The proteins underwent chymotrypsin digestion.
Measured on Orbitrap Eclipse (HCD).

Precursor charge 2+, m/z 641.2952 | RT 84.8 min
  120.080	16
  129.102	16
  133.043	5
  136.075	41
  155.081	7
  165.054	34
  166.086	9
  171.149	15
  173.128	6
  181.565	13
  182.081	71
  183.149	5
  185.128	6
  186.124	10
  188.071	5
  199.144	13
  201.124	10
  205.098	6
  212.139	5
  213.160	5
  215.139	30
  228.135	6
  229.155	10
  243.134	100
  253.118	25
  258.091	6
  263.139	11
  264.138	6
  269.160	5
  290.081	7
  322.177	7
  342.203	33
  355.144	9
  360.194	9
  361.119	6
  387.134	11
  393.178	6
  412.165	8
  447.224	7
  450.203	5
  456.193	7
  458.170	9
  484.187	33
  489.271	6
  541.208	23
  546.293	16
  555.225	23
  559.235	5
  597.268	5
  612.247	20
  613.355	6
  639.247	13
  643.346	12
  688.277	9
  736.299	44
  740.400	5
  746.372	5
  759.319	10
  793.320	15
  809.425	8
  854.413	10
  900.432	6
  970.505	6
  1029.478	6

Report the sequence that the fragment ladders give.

A neutral mass of 1280.576 Da follows from the precursor at m/z 641.2952 with charge 2+.

y series read C-terminus first; origin at water plus a proton (19.018):
y1 182.081: +163.063 = Y
y2 253.118: +71.037 = A
y ion 639.247: +386.129 = an unassigned stretch
y ion 736.299: +97.052 = P
y ion 793.320: +57.021 = G
Last y ion to whole peptide (MH+): 488.26 = an unassigned stretch

Reading the b ions from the N-terminus, with a proton (1.007) as the start:
b2 243.134: +242.127 = tentatively E + L/I, or K + N, order unknown
b3 342.203: +99.069 = V
b4 489.271: +147.068 = F
b5 546.293: +57.022 = G
b6 643.346: +97.053 = P
b7 740.400: +97.054 = P
b8 900.432: +160.032 = C(+57.02)
b9 1029.478: +129.046 = E
Delta mass, final b ion to full peptide (MH+ minus water): 234.09 = tentatively A + Y, or F + S, or H + P, order unknown

These steps get as far as (242.127 Da)VFGPPC[Carbamidomethyl]EAY, leaving the gaps open.

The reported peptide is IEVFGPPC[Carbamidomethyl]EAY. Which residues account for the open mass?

IE weighs 242.127, for the gap of 242.127.
Total: 1280.575 Da calculated, 1280.576 Da from the precursor.

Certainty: 99%
Assigned peaks: 243.134: b2, 182.081: y1, 736.299: y6, 136.075: Imm-Y, 484.187: int PPC[Carbamidomethyl]E, 342.203: b3, 215.139: a2, 253.118: y2, 555.225: int PPC[Carbamidomethyl]EA, 546.293: b5, 120.080: Imm-F, 793.320: y7, 639.247: y5, 643.346: b6, 387.134: int PC[Carbamidomethyl]E, 458.170: int PC[Carbamidomethyl]EA, 355.144: int PPC[Carbamidomethyl], 412.165: int GPPC[Carbamidomethyl], 290.081: int C[Carbamidomethyl]E, 155.081: int GP, 900.432: b8, 258.091: int PC[Carbamidomethyl], 489.271: b4, 361.119: int C[Carbamidomethyl]EA, 1029.478: b9, 205.098: int FG, 740.400: b7, 133.043: Imm-C(cam)